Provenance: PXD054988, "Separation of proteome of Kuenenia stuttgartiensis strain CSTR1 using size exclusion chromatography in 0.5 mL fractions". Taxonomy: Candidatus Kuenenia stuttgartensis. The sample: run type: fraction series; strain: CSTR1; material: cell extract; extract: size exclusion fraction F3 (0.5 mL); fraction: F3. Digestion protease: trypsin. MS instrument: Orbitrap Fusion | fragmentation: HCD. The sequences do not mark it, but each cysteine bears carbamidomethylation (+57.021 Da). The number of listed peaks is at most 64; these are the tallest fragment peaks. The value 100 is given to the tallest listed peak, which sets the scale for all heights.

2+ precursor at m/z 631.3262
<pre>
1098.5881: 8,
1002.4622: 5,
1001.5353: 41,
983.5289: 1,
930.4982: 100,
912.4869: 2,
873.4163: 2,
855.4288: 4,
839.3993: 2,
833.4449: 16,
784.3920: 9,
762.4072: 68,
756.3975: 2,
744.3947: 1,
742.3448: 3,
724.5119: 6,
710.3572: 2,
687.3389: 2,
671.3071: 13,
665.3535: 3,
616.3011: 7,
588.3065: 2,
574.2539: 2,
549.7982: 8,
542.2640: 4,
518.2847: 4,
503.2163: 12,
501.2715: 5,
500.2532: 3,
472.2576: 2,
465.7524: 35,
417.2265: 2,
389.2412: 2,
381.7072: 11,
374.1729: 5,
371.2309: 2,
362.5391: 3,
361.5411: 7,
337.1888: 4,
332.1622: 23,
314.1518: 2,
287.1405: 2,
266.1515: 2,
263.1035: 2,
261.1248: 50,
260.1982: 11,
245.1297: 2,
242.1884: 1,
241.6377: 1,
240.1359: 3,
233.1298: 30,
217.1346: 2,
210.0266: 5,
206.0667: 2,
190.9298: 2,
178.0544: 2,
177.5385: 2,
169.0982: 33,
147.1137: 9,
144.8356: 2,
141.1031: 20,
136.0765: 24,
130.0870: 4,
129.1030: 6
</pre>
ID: YPAPAPFEEIK (0.99)
Formula: C61H88N12O17
Calculated mass: 1260.6390 Da
Mass error: -0.9 ppm
Intensity explained: 91%
From protein: Peptidyl-prolyl cis-trans isomerase ppiD (ppiD, Q1Q206)
Precursor neutral mass: 1260.638 Da
Stretches of unproven order: none
Fragment annotation:
<pre>
1098.5881: 8 (y10),
1002.4622: 5 (b9),
1001.5353: 41 (y9),
983.5289: 1 (y9-H2O),
930.4982: 100 (y8),
912.4869: 2 (y8-H2O),
873.4163: 2 (b8),
855.4288: 4 (unassigned),
839.3993: 2 (unassigned),
833.4449: 16 (y7),
784.3920: 9 (unassigned),
762.4072: 68 (y6),
756.3975: 2 (unassigned),
744.3947: 1 (y6-H2O),
742.3448: 3 (unassigned),
724.5119: 6 (unassigned),
710.3572: 2 (unassigned),
687.3389: 2 (unassigned),
671.3071: 13 (PAPFEE internal),
665.3535: 3 (y5),
616.3011: 7 (PFEEI internal),
588.3065: 2 (unassigned),
574.2539: 2 (unassigned),
549.7982: 8 (y10++),
542.2640: 4 (PAPFE internal),
518.2847: 4 (y4),
503.2163: 12 (PFEE internal),
501.2715: 5 (y9++),
500.2532: 3 (b5),
472.2576: 2 (a5),
465.7524: 35 (y8++),
417.2265: 2 (y7++),
389.2412: 2 (y3),
381.7072: 11 (y6++),
374.1729: 5 (PFE internal),
371.2309: 2 (y3-H2O),
362.5391: 3 (unassigned),
361.5411: 7 (unassigned),
337.1888: 4 (PAPA internal),
332.1622: 23 (b3),
314.1518: 2 (b3-H2O),
287.1405: 2 (unassigned),
266.1515: 2 (PAP internal),
263.1035: 2 (unassigned),
261.1248: 50 (b2),
260.1982: 11 (y2),
245.1297: 2 (PF internal),
242.1884: 1 (y2-H2O),
241.6377: 1 (unassigned),
240.1359: 3 (APA internal),
233.1298: 30 (a2),
217.1346: 2 (PF-CO internal),
210.0266: 5 (unassigned),
206.0667: 2 (unassigned),
190.9298: 2 (unassigned),
178.0544: 2 (unassigned),
177.5385: 2 (unassigned),
169.0982: 33 (PA internal),
147.1137: 9 (y1),
144.8356: 2 (unassigned),
141.1031: 20 (PA-CO internal),
136.0765: 24 (immonium Y),
130.0870: 4 (y1-NH3),
129.1030: 6 (y1-H2O)
</pre>